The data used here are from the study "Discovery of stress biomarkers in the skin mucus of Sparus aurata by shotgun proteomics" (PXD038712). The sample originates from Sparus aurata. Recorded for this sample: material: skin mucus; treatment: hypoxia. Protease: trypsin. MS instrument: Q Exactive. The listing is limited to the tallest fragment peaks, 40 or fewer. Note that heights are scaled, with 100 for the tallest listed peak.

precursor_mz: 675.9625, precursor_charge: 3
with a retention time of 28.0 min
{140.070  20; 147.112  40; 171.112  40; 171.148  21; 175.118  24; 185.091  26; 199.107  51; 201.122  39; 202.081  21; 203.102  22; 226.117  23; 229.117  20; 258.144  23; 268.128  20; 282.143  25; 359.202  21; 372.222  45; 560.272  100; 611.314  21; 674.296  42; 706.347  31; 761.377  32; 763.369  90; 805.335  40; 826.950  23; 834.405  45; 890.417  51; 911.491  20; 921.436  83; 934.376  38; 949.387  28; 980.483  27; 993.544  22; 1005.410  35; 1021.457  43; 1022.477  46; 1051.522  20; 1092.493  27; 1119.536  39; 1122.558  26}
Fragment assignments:
m/z 147.112: y1
m/z 761.377: y6
m/z 890.417: y7
m/z 1021.457: y8
m/z 1092.493: y9
m/z 949.387: y16²⁺
m/z 674.296: b6
m/z 805.335: b7
m/z 934.376: b8
m/z 1005.410: b9
m/z 258.144: y2-H2O
m/z 199.107: b2-NH3
Ranked matches:
1. KSEAEEMEAMEDNKQEK, 0.99
Modified residues: none
Bonds covered: 8 of 16
Probably mixed in: ETPTSAGPNSFNK, 2+, precursor 675.32. Ions: y6 706.347, y7 763.369, y8 834.405, y9 921.436, y11 1119.536